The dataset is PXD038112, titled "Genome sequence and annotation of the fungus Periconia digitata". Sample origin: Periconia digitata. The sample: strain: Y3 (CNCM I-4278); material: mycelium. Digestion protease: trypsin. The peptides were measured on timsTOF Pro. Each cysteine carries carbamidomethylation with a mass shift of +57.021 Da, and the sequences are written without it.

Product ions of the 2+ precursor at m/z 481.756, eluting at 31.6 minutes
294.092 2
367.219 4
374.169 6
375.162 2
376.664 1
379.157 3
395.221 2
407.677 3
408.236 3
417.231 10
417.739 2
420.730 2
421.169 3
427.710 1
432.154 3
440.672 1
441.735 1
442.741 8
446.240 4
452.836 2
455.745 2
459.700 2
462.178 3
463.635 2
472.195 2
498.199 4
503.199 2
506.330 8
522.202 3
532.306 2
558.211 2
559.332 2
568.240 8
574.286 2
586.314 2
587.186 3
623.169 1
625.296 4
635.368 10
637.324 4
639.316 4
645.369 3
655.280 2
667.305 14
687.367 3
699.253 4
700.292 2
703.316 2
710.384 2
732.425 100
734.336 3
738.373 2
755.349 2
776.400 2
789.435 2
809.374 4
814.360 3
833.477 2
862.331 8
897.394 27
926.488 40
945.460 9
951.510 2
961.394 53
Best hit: [+42.0106]-STPEFVIK - high, 95%
PTMs: acetylation on the N-terminus | Elemental formula: C45H71N9O14 | Share of listed intensity explained: 33% | Organism: Periconia digitata | Stretches of unproven order: F5-V6, I7-K8
Peak assignments:
732.425: y6+
635.368: y5+
417.231: y7++
506.330: y4+
374.169: PEF internal
408.236: y7-H2O++
703.316: b6+
833.477: y7+